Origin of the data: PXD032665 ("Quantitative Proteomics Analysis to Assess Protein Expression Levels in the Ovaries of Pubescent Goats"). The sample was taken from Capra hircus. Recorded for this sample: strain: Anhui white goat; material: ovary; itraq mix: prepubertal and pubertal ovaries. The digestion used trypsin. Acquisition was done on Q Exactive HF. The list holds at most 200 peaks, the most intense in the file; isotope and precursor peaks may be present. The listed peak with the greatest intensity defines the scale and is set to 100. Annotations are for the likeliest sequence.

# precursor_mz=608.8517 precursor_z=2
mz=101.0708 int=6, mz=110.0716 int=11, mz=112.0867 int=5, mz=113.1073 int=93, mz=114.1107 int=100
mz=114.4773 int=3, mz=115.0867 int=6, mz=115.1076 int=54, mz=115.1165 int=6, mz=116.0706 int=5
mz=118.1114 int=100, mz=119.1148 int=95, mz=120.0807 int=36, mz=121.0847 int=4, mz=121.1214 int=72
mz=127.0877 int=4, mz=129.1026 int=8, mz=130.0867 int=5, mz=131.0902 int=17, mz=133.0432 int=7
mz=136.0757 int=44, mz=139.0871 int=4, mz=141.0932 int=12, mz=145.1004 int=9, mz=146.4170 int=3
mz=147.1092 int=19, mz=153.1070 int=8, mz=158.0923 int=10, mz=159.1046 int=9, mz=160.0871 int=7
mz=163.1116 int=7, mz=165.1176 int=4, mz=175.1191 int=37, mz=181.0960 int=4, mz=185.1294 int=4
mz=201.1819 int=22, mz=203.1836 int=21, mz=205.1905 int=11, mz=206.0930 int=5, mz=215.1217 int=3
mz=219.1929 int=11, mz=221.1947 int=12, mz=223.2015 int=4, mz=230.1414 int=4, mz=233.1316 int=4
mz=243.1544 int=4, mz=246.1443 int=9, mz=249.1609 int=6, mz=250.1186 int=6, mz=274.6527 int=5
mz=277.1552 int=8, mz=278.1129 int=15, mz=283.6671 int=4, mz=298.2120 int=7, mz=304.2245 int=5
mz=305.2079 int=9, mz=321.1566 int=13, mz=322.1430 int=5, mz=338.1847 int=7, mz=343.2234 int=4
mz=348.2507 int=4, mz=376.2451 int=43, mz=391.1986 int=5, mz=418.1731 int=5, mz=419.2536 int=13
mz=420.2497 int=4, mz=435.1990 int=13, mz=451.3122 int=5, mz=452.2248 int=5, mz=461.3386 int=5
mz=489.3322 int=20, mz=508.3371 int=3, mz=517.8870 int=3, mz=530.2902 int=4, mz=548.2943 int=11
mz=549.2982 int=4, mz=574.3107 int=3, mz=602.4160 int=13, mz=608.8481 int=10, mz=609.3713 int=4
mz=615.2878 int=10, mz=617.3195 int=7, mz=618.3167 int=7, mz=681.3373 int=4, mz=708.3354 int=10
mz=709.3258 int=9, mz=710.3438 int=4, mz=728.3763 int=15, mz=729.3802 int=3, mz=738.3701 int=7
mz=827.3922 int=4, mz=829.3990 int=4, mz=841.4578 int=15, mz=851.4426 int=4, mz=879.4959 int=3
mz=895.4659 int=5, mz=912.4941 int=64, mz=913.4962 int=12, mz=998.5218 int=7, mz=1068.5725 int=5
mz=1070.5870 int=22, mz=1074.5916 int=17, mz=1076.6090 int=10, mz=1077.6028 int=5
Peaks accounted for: {"175.1191": "y1 +R", "338.1847": "y2 +Y", "452.2248": "y3 +N", "615.2878": "y4 +Y", "728.3763": "y5 +L", "841.4578": "y6 +I", "376.2451": "b1 +[+304.2054]-A", "489.3322": "b2 +I", "602.4160": "b3 +L", "158.0923": "y1-NH3", "321.1566": "y2-NH3", "435.1990": "y3-NH3", "348.2507": "a1", "461.3386": "a2", "608.8481": "precursor^2", "391.1986": "LYN internal", "112.0867": "Imm-R-NH3", "136.0757": "Imm-Y", "113.1073": "tag reporter", "114.1107": "tag reporter", "115.1076": "tag reporter", "115.1165": "tag reporter", "118.1114": "tag reporter", "119.1148": "tag reporter", "121.1214": "tag reporter", "729.3802": "y5 iso1"}
Proposed peptides:
#1 [+304.2054]-AILYNYR (very high)
PTMs: an iTRAQ 8-plex tag on the N-terminus
Calculated monoisotopic mass: 1215.6919 Da
Explained intensity: 55%
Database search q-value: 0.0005
Neutral mass: 1215.689 Da